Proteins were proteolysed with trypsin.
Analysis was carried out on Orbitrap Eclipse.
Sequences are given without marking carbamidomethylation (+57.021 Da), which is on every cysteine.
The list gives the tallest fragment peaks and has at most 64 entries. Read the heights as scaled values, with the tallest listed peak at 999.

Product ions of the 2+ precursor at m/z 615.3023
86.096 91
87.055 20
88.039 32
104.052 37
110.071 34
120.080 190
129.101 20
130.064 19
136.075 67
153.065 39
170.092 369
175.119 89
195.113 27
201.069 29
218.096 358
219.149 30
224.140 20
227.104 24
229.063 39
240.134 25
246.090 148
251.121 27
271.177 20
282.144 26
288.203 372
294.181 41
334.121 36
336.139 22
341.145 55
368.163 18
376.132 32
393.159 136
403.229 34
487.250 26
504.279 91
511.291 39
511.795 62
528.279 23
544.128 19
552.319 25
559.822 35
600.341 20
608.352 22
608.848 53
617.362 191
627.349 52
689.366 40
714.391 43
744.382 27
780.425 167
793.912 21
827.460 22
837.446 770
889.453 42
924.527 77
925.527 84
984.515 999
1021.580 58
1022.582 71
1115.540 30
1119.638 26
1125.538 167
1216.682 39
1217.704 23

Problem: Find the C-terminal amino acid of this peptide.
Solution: Arginine (R)

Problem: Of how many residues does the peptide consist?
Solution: Residue count: 10.

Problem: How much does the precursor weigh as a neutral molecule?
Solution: Using (m/z − 1.00728) × 2, the mass is 1228.590 Da.

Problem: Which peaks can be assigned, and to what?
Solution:
y_1 175.119
y_2 288.203
y_3 403.229
y_4 504.279
y_5 617.362
y_6 780.425
y_7 837.446
y_8 984.515
b_2 246.090
b_3 393.159
y_2-17 271.177
y_4-17 487.250
y_5-17 600.341
b_2-17 229.063
b_3-17 376.132
a_1 87.055
a_2 218.096
int MFG 336.139
int FGY 368.163
L/I immonium 86.096
D immonium 88.039
M immonium 104.052
F immonium 120.080
Y immonium 136.075

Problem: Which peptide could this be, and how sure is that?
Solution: NMFGYITDLR
Certainty: secure, 99%

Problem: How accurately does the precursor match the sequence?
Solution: m/z calculated: 615.3028. Resulting error: -0.8 ppm.

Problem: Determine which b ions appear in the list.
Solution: b2 and b3.

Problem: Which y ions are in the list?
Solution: y1, y2, y3, y4, y5, y6, y7 and y8.